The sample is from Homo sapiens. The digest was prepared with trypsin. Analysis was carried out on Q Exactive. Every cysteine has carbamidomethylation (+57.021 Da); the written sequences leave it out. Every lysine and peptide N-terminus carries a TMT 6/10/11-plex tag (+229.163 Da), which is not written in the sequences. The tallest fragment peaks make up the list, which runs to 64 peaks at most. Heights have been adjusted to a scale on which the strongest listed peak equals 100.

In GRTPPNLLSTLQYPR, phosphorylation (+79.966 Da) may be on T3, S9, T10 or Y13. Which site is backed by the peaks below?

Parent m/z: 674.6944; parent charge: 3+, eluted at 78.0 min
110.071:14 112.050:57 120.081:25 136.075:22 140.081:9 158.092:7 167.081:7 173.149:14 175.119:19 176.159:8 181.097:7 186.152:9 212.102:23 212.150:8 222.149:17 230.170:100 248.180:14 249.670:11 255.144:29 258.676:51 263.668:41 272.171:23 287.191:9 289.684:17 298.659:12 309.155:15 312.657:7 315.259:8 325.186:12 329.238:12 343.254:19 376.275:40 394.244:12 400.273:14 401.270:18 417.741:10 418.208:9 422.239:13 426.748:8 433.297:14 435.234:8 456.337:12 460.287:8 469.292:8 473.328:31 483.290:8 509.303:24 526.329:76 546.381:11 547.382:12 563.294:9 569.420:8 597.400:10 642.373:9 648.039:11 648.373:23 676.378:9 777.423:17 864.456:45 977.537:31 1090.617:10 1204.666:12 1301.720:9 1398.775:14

The modification must be on T3, not on S9, to fit y7 at 864.456, y8 at 977.537 and y12 at 1398.775. Placement on T3 fits y6 at 777.423, y7 at 864.456 and y8 at 977.537; placement on T10 does not. The ions y6 at 777.423, y7 at 864.456 and y8 at 977.537 fit T3 and not Y13. Site: T3. Peptide: GRT[+79.9663]PPNLLSTLQYPR.

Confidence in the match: 99%
Ions assigned: Imm-Y (136.075), y1-17 (158.092), y1 (175.119), b2(2+) (222.149), whole tag (230.170), y2-17 (255.144), b3-98(2+) (263.668), y2 (272.171), b1 (287.191), int(PPN) (309.155), b3(2+) (312.657), int(PNL) (325.186), b6-98(2+) (417.741), y3-17 (418.208), int(PPNL) (422.239), y3 (435.234), b3-98 (526.329), y4 (563.294), y5 (676.378), y6 (777.423), y7 (864.456), y8 (977.537), y9 (1090.617), y10 (1204.666), y11 (1301.720), y12 (1398.775)